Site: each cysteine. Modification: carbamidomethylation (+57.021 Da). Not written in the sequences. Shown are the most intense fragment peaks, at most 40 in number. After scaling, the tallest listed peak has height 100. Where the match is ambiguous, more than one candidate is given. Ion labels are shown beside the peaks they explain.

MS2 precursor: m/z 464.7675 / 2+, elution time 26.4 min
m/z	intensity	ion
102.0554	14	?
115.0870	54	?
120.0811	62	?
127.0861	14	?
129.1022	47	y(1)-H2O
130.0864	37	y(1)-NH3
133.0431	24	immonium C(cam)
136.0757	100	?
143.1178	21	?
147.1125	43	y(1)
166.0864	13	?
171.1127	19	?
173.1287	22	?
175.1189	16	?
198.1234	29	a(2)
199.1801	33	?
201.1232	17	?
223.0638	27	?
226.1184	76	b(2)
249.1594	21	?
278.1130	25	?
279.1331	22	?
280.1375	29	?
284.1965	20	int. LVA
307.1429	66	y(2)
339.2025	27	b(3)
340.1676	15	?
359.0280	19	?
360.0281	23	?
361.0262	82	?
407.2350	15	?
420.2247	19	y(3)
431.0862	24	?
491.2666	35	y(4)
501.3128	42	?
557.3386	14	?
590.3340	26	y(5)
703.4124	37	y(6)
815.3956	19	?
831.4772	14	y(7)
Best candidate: PQLVALCK (near certain, 99%)
Elemental formula: C41H73N11O11S | Precursor mass error: -0.8 ppm

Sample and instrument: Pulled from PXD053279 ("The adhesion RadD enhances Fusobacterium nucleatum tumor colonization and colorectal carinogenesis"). organism=Homo sapiens. Sample conditions: strain: HCT116 (prey membrane proteins); material: streptavidin pull-down eluate; genotype: wild type F. nucleatum bait; treatment: bait: biotinylated F. nucleatum membrane proteins. The peptides result from digestion with trypsin. The instrument was Q Exactive HF, and the fragmentation method was HCD.